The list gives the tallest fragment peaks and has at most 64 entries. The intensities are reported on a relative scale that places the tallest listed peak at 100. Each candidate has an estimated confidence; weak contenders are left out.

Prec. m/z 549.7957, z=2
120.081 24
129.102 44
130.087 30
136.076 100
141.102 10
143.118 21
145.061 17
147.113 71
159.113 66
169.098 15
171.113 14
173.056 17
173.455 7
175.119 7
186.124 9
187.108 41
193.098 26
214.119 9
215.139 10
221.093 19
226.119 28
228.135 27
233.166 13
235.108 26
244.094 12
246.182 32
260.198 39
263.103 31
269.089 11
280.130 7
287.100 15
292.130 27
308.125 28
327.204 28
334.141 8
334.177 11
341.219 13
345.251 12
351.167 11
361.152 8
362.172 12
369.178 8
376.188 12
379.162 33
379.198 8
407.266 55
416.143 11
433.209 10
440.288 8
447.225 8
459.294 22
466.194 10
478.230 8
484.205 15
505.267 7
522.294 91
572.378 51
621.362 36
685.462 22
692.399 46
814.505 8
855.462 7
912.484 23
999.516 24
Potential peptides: {"VSGYAVN(+0.98)FIK": "99%"}
Formula: C52H79N11O15; Mass error: +1.0 ppm; Share of listed intensity explained: 70%; Cleavages seen: 9 of 9; Source protein: Formate acetyltransferase (pflB, D5RDZ7); Taxon: Fusobacterium nucleatum
Explained peaks:
* 120.081 = F immonium
* 129.102 = y1-H2O
* 130.087 = y1-NH3
* 136.076 = Y immonium
* 143.118 = int(AV-CO)
* 145.061 = int(SG)
* 147.113 = y1
* 159.113 = a2
* 169.098 = b2-H2O
* 171.113 = int(AV)
* 187.108 = b2
* 193.098 = int(GY-CO)
* 221.093 = int(GY)
* 226.119 = b3-H2O
* 235.108 = int(YA)
* 260.198 = y2
* 263.103 = int(N(+0.98)F)
* 292.130 = int(GYA)
* 308.125 = int(SGY)
* 334.177 = int(YAV)
* 362.172 = int(VN(+0.98)F)
* 376.188 = int(N(+0.98)FI)
* 379.162 = int(SGYA)
* 407.266 = y3
* 433.209 = int(AVN(+0.98)F)
* 478.230 = b5
* 505.267 = y4-NH3
* 522.294 = y4
* 621.362 = y5
* 692.399 = y6
* 855.462 = y7
* 912.484 = y8
* 999.516 = y9

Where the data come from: The biological source of the sample is Fusobacterium nucleatum subsp. nucleatum ATCC 23726. Experimental condition: strain: ATCC 23726; material: cells; genome: NZ_CP028109.1. For digestion, trypsin was used. Data were collected with HCD fragmentation on Orbitrap Fusion.